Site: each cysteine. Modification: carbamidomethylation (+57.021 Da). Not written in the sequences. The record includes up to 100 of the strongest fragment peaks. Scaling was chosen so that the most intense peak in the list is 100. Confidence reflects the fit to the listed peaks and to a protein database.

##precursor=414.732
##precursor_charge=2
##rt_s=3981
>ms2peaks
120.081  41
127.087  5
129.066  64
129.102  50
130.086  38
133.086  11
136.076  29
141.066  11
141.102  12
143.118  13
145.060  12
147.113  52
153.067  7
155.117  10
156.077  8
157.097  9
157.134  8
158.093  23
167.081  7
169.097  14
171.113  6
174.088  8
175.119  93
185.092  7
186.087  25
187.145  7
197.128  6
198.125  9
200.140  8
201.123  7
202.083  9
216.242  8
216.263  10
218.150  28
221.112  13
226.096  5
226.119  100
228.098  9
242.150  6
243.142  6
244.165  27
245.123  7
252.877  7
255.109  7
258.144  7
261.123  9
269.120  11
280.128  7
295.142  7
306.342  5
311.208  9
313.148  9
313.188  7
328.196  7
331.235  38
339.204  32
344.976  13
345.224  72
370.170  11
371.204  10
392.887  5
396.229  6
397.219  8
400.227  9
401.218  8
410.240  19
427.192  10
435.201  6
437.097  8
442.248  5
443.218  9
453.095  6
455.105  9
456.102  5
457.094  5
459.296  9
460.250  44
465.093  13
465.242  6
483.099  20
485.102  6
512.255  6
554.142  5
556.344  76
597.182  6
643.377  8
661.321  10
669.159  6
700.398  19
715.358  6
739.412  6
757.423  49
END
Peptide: AGGSPQIAK
Conf.: near certain
Modifications: none | Formula: C35H61N11O12 | Theoretical neutral mass: 827.4501 Da | Matched intensity: 40% | Backbone bonds with an ion: 8 of 8 | Protein match: Uncharacterized protein (KXV57_003889, A0A229WL87) | Neutral mass: 827.449 Da | Order taken from the database: none
Identified fragments:
129.066 → b2
129.102 → y1-H2O
130.086 → y1-NH3
147.113 → y1
158.093 → a3
186.087 → b3
200.140 → y2-H2O
201.123 → y2-NH3
202.083 → GGS internal
218.150 → y2
255.109 → b4-H2O
295.142 → SPQ-H2O internal
313.148 → SPQ internal
313.188 → y6-H2O 2+
331.235 → y3
339.204 → PQI internal
370.170 → b5
410.240 → PQIA internal
459.296 → y4
556.344 → y5
643.377 → y6
700.398 → y7
739.412 → y8-H2O
757.423 → y8

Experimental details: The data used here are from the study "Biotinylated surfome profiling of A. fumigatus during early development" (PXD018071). The sample comes from Aspergillus fumigatus CEA10. The sample: strain: CEA10; extract: SDS buffer extract. The peptides result from digestion with trypsin. Spectrometer: Q Exactive HF.